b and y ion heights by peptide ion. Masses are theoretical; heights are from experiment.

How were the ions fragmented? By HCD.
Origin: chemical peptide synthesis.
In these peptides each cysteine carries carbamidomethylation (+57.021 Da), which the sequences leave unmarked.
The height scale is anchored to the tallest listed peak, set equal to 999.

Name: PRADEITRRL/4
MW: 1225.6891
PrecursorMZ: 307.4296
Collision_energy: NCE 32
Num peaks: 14
127.58 122 b2^2
220.62 289 b4^2
222.66 67 y3^2
254.16 755 b2
273.18 999 y4^2
288.20 178 y2
325.20 100 b3
329.72 500 y5^2
377.22 599 y9^3
394.24 533 y6^2
440.23 355 b4
451.76 300 y7^2
487.27 266 y8^2
569.27 144 b5

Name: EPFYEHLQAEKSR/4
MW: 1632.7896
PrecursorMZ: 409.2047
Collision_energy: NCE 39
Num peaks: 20
175.12 999 y1
195.63 42 y3^2
240.13 104 y6^3
262.15 562 y2
295.67 62 y5^2
323.51 146 y8^3
359.70 62 y6^2
390.25 728 y3
416.24 166 y7^2
420.88 21 y10^3
484.77 603 y8^2
502.26 62 y12^3
519.29 375 y4
537.23 42 b4
549.29 125 y9^2
590.33 770 y5
630.82 125 y10^2
718.38 874 y6
831.47 708 y7
968.53 83 y8

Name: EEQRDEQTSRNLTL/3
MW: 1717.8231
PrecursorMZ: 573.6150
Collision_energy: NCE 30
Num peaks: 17
132.10 779 y1
233.15 490 y2
259.09 70 b2
272.13 80 b4^2
508.72 30 b8^2
616.38 60 y5
630.28 70 b10^2
666.85 80 y11^2
687.31 519 b11^2
703.41 330 y6
730.88 460 y12^2
743.85 999 b12^2
787.32 140 b6
794.37 879 b13^2
804.46 539 y7
915.38 50 b7
932.52 100 y8

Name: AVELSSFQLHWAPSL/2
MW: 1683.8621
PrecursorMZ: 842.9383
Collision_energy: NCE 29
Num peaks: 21
171.11 410 b2
219.13 110 y2
300.16 490 b3
316.19 999 y3
413.24 90 b4
500.27 40 b5
573.30 10 y5
587.30 10 b6
710.36 110 y6
823.45 50 y7
862.43 30 b8
951.50 40 y8
975.51 40 b9
1098.57 70 y9
1112.57 110 b10
1185.61 120 y10
1272.64 240 y11
1298.65 150 b11
1369.69 539 b12
1385.72 90 y12
1514.76 50 y13

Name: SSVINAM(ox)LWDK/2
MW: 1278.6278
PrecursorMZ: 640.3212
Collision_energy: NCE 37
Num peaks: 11
147.11 313 y1
175.07 627 b2
262.14 568 y2
274.14 548 b3
447.21 137 y7^2
448.22 999 y3
561.30 568 y4
708.34 215 y5
779.38 333 y6
893.42 705 y7
1006.50 353 y8

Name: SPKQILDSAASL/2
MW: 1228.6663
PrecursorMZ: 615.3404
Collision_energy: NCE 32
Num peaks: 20
132.10 290 y1
185.09 70 b2
219.13 999 y2
290.17 90 y3
313.19 80 b3
334.21 30 b6^2
361.21 20 y4
391.72 120 b7^2
435.24 320 b8^2
441.25 160 b4
470.76 160 b9^2
506.28 70 b10^2
549.79 50 b11^2
554.33 220 b5
667.41 220 b6
782.44 210 b7
869.47 230 b8
940.51 370 b9
1011.55 380 b10
1098.58 70 b11

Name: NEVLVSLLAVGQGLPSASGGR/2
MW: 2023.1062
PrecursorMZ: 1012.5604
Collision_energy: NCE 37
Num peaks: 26
175.12 100 y1
232.14 20 y2
244.09 689 b2
289.16 70 y3
343.16 999 b3
376.19 110 y4
447.23 50 y5
456.25 300 b4
534.26 40 y6
555.31 80 b5
631.32 719 y7
642.35 30 b6
744.40 100 y8
755.43 20 b7
801.42 280 y9
868.51 20 b8
929.48 130 y10
939.55 30 b9
986.50 729 y11
1085.57 340 y12
1156.61 490 y13
1269.69 340 y14
1382.78 90 y15
1469.81 320 y16
1568.88 110 y17
1681.96 50 y18

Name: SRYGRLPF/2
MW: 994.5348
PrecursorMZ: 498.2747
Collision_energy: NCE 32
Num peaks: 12
244.14 140 b2
263.14 999 y2
310.67 709 b5^2
367.21 150 b6^2
376.22 120 y3
376.71 50 y6^2
415.74 100 b7^2
454.76 50 y7^2
532.32 20 y4
589.35 270 y5
620.33 40 b5
752.41 779 y6

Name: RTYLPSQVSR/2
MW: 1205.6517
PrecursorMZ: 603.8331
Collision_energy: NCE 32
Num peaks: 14
175.12 999 y1
258.16 90 b2
262.15 70 y2
421.22 80 b3
423.73 70 b7^2
534.30 519 b4
673.36 629 y6
718.39 200 b6
786.45 190 y7
846.45 519 b7
945.52 240 b8
949.51 480 y8
1032.55 300 b9
1050.56 879 y9

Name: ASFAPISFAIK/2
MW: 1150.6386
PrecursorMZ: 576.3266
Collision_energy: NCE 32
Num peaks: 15
147.11 40 y1
159.08 70 b2
260.20 20 y2
306.14 300 b3
331.23 40 y3
377.18 80 b4
388.24 470 y7^2
423.76 40 y8^2
478.30 40 y4
565.33 160 y5
587.32 30 b6
678.42 70 y6
775.47 999 y7
846.51 230 y8
993.58 80 y9

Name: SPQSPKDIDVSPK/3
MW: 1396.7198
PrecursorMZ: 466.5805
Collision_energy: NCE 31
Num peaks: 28
147.11 170 y1
185.09 415 b2
244.17 999 y2
313.15 226 b3
329.69 38 y6^2
331.20 434 y3
370.68 75 b7^2
387.21 19 y7^2
400.18 132 b4
427.22 75 b8^2
430.27 698 y4
451.25 189 y8^2
484.74 94 b9^2
499.78 509 y9^2
543.30 792 y10^2
545.29 698 y5
607.32 453 y11^2
625.33 19 b6
655.85 585 y12^2
658.38 302 y6
740.36 151 b7
773.40 453 y7
853.44 19 b8
901.50 75 y8
968.47 75 b9
998.55 226 y9
1067.54 75 b10
1085.58 75 y10